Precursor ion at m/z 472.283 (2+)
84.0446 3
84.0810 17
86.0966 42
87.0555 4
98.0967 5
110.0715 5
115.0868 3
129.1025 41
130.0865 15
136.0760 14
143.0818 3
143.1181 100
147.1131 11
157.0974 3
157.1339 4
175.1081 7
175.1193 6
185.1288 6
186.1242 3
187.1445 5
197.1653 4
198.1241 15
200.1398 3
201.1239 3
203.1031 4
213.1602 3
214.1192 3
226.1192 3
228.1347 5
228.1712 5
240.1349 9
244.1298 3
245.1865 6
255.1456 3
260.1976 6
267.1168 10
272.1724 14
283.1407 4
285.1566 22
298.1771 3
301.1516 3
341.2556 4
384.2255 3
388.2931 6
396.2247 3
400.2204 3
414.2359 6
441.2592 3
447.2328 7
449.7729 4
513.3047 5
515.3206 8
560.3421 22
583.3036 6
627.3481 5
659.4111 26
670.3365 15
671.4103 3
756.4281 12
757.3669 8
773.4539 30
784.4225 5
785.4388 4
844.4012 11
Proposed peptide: [+42.0106]-KNANLTLK (prob. 98%)
Calculated monoisotopic mass: 942.5498 Da; Intensity explained: 54%; Backbone bonds with an ion: 4 of 7; Order not shown by the fragments: A3-T6
Fragment ions: 84.08 (Imm-K-NH3), 86.10 (Imm-L/I), 87.06 (Imm-N), 129.10 (y1-H2O), 130.09 (y1-NH3), 143.12 (a1), 147.11 (y1), 200.14 (int(NL-CO)), 228.13 (int(NL)), 260.20 (y2), 285.16 (b2), 400.22 (int(ANLT)), 659.41 (y6), 756.43 (y7-NH3), 773.45 (y7)

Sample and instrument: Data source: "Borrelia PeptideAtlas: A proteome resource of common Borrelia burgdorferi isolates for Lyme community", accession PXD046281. Sample source (organism): Borreliella burgdorferi. Experimental condition: run type: fraction series; strain: B31-5A4; extract: total proteome, high pH reversed-phase fractionation; fraction: fraction 1.